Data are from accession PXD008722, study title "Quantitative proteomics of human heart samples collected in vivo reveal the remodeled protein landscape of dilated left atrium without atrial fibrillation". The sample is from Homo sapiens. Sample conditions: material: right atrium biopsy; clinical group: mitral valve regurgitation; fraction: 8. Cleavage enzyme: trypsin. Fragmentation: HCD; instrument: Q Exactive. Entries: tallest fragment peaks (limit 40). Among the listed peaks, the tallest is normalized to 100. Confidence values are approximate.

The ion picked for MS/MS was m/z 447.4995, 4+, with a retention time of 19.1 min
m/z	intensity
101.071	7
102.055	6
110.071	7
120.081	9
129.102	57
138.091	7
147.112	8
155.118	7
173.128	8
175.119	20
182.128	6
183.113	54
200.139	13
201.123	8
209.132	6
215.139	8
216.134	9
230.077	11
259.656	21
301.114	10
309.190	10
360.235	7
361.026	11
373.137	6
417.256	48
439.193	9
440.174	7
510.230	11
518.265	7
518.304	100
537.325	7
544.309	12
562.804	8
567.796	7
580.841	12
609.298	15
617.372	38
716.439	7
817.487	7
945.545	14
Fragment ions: y1 = 175.119; y3 = 360.235; y4 = 417.256; y4++ = 209.132; y5 = 518.304; y5++ = 259.656; y6 = 617.372; y6++ = 309.190; y7 = 716.439; y8 = 817.487; y10 = 945.545; y11++ = 537.325; y12++ = 580.841; b4-H2O = 439.193; b4-NH3 = 440.174; b5-H2O = 510.230; b6-H2O = 609.298; a1 = 101.071; a2 = 200.139; internal-TV-CO = 173.128; internal-TV-H2O = 183.113; internal-TV = 201.123; internal-SK = 216.134; internal-ND = 230.077; internal-NDA = 301.114
Shortlist:
1. QVNDAVSKGATVVTGGKR (99%)
Theoretical neutral mass: 1785.9697 Da
Intensity explained: 74%
Bonds covered: 10 of 17
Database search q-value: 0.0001
From protein: Succinate-semialdehyde dehydrogenase, mitochondrial (ALDH5A1, P51649)
Protein positions: 395-412
Protein's organism: Homo sapiens
Stretches of unproven order: Q1-V6, G9-A10, G16-K17